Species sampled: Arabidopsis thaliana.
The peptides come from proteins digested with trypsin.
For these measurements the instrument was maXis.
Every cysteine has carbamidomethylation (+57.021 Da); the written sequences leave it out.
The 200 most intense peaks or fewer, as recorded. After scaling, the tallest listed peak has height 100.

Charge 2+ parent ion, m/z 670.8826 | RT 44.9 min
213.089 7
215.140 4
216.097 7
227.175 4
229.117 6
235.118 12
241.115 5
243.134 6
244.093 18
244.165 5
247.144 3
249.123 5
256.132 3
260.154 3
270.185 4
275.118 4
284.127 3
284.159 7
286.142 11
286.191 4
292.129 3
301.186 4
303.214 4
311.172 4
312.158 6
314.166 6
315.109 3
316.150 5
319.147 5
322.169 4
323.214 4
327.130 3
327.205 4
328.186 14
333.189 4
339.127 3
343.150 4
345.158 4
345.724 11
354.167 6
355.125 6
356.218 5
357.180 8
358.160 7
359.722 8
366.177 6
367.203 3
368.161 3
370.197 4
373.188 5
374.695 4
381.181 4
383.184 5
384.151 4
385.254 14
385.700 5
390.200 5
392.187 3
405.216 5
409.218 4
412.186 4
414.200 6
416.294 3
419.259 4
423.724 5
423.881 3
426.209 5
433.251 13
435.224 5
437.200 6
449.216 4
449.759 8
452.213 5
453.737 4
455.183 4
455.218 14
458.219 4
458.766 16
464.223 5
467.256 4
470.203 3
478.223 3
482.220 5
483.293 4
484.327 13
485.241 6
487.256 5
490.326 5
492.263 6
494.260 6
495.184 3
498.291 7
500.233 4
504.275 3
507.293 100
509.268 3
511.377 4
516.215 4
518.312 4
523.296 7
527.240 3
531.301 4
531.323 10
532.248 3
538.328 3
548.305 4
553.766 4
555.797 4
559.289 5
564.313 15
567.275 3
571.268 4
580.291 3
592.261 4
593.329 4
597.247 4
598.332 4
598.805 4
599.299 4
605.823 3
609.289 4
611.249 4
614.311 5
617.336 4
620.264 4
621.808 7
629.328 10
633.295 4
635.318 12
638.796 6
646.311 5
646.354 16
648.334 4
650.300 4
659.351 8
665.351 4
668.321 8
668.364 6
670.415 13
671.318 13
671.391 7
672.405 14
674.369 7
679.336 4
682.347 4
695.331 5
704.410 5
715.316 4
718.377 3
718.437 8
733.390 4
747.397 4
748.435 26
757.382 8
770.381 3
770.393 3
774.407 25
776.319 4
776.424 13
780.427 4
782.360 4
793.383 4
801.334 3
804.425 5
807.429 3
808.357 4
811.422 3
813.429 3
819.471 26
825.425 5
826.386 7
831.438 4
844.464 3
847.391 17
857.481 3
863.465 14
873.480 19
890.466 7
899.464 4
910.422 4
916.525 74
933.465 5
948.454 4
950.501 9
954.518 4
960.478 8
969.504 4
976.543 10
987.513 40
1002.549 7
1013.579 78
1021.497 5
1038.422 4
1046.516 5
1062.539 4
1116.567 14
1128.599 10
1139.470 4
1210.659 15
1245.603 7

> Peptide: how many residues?
Residue count: 12.

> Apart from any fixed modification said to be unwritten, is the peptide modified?
No, none to report.

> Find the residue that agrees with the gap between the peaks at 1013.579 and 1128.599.
A residue mass of 115.027, that of aspartate (D), matches the observed gap of 115.020.

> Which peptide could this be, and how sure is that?
1. VLDPPATYVPIR - 99%

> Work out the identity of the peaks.
328.186 is b3; 385.254 is y3; 435.224 is internal ATYV; 449.759 is y8-H2O++; 458.766 is y8++; 484.327 is y4; 498.291 is y9-H2O++; 507.293 is y9++; 555.797 is y10-H2O++; 593.329 is b6; 629.328 is internal PPATYV; 748.435 is y6; 819.471 is y7; 916.525 is y8; 1013.579 is y9; 1128.599 is y10

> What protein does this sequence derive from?
(thale cress) hypothetical protein (AN1_LOCUS26742, A0A654GF01), residues 379 to 390 (other genes whose proteins hold it: 2).

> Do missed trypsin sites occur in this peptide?
None.

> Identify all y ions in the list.
y3, y4, y6, y7, y8, y9 and y10.